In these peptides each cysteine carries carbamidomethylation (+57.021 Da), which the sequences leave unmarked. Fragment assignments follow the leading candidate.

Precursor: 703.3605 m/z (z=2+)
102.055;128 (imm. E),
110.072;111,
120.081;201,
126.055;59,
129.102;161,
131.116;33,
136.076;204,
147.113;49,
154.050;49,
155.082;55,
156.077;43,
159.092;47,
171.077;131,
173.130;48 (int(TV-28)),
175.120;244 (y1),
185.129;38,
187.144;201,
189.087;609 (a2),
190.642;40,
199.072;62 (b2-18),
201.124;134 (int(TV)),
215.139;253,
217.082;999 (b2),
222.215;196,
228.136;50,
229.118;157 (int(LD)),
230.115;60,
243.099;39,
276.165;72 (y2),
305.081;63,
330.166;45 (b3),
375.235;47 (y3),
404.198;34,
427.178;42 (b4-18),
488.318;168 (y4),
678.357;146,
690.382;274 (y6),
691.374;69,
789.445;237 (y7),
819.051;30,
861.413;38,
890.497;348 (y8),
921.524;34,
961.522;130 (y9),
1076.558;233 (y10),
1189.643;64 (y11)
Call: SELDATVSDIVTR
Probability: 99%
Next best: none found
Modifications: none
Calculated mass: 1404.7096 Da
Backbone bonds with an ion: 10 of 12
Protein: Uncharacterized protein (SMACR_01474, A0A8S8ZUC3)
Location: 467-479
Species: Sordaria macrospora
Order taken from the database: S1-E2, S8-D9

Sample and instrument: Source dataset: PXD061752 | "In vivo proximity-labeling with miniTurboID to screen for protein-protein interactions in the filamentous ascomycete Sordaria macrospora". The sample originates from Sordaria macrospora. Experimental condition: material: mycelium, biotin affinity-enriched proteins; medium: Biomalt maize medium. Digestion of the proteins employed trypsin. Instrument of acquisition: Q Exactive HF. Peaks come from MaxQuant's processed lists, in which most multiply charged fragments are given as 1+.